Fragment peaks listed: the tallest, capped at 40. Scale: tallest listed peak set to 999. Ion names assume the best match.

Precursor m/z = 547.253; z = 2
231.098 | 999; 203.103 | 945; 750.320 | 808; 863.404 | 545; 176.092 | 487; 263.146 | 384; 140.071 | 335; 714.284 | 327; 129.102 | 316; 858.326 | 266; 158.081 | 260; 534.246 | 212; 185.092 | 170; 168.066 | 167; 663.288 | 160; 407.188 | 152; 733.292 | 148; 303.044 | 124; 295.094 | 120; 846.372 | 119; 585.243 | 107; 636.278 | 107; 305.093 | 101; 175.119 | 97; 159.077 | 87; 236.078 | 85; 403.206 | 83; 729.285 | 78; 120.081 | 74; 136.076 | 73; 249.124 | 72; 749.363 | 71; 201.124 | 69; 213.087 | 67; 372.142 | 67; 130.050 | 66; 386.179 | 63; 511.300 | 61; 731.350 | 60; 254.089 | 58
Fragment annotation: {"403.206": "y3 +NRN", "534.246": "y4 +M", "663.288": "y5 +E", "750.320": "y6 +S", "863.404": "y7 +I", "231.098": "b2 +TE", "386.179": "y3-NH3", "733.292": "y6-NH3", "846.372": "y7-NH3", "213.087": "b2-H2O", "203.103": "a2", "201.124": "internal-IS"}
Ranked matches: {"TEISEMNRN": "99%"}
Mods: none
Elemental formula: C42H72N14O18S
Calculated monoisotopic mass: 1092.4870 Da
Explained intensity: 49%
Backbone bonds with an ion: 5 of 8
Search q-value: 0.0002
Taxon: Homo sapiens
Observed mass: 1092.491 Da

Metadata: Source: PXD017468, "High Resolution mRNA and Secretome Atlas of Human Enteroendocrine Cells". Sample origin: Homo sapiens. Experimental condition: material: organoid conditioned medium; treatment: forskolin; dose: 10 µM; time: 24 h secretion after 5 days differentiation; extract: 10 kDa filtrate, endogenous peptides. Proteins were cut into peptides with trypsin. The instrument in this experiment was Q Exactive HF; ions were fragmented by HCD.